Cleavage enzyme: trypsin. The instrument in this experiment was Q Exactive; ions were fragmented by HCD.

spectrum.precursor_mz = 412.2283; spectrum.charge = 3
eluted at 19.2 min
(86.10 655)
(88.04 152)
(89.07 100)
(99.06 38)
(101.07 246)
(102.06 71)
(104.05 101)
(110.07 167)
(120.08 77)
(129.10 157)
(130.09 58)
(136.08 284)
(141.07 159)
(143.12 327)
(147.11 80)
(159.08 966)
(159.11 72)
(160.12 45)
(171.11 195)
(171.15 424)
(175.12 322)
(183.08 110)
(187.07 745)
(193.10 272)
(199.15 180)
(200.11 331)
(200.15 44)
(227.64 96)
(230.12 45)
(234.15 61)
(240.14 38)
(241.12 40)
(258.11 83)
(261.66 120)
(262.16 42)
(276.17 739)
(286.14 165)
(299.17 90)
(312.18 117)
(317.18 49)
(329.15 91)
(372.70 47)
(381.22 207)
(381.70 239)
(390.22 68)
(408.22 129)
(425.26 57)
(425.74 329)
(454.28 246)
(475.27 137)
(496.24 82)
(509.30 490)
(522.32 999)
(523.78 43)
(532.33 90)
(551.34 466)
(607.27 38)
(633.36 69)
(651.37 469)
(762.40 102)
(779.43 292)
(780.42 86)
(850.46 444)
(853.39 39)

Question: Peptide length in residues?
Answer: Residue count: 11.

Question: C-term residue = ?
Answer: That is arginine (R).

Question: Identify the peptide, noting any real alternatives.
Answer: DAVVAQEPLHR 0.99

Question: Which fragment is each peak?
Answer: y1 = 175.12; y2 = 312.18; y3 = 425.26; y4 = 522.32; y4^2+ = 261.66; y5 = 651.37; y6 = 779.43; y6^2+ = 390.22; y7 = 850.46; y7^2+ = 425.74; y8^2+ = 475.27; b2 = 187.07; b3 = 286.14; y5-H2O = 633.36; y5-H2O^2+ = 317.18; y6-NH3 = 762.40; y6-NH3^2+ = 381.70; a1 = 88.04; a2 = 159.08; internal-AV-CO = 143.12; internal-AV = 171.11; internal-VV-CO = 171.15; internal-VV = 199.15; internal-AQ = 200.11; internal-QE-CO = 230.12; internal-QE = 258.11; internal-VAQ = 299.17; internal-AQE = 329.15; imm(L/I) = 86.10; imm(Q) = 101.07; imm(E) = 102.06; imm(H) = 110.07

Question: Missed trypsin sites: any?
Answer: Missed cleavages: none.

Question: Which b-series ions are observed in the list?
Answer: b2 and b3.

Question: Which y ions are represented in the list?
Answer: y1, y2, y3, y4, y5, y6, y7 and y8.